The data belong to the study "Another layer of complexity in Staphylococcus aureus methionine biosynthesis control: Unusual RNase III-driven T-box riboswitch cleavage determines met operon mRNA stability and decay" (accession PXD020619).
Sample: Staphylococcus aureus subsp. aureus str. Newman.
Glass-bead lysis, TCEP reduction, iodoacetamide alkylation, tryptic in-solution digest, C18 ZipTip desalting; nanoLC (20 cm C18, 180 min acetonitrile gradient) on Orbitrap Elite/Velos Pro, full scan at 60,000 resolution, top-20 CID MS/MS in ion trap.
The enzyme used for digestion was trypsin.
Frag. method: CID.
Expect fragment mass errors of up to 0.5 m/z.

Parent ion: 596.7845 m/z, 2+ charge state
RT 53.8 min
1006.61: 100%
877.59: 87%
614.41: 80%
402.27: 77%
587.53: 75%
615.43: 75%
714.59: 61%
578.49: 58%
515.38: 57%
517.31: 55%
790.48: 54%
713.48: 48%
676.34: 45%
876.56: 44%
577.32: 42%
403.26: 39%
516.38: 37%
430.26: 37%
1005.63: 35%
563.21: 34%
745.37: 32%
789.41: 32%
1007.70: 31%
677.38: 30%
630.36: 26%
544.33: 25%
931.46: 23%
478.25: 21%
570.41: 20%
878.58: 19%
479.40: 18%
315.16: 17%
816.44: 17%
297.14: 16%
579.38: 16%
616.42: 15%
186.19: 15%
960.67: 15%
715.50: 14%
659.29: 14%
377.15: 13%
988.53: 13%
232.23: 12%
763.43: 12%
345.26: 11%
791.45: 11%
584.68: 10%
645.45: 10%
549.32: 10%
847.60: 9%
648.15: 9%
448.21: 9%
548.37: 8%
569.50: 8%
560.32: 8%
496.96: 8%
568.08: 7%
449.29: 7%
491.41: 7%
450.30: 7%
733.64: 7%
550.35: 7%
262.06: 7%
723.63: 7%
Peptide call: [+57.0215]-FGDADISPGTR, probability 85% / something else, probability 15%
Calculated mass: 1191.5520 Da
Share of listed intensity explained: 23%
Cleavages seen: 7 of 10
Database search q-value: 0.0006
Protein: Uncharacterized protein (NWMN_1324, A0A0H3KGE4)
Residues: 39-49
Taxon: Staphylococcus aureus
Neutral mass: 1191.554 Da
Identified fragments: 262.06: b2 | 315.16: y3-H2O | 377.15: b3 | 430.26: y4 | 448.21: b4 | 517.31: y5 | 563.21: b5 | 587.53: p-H2O++ | 630.36: y6 | 676.34: b6 | 745.37: y7 | 763.43: b7 | 816.44: y8 | 931.46: y9 | 988.53: y10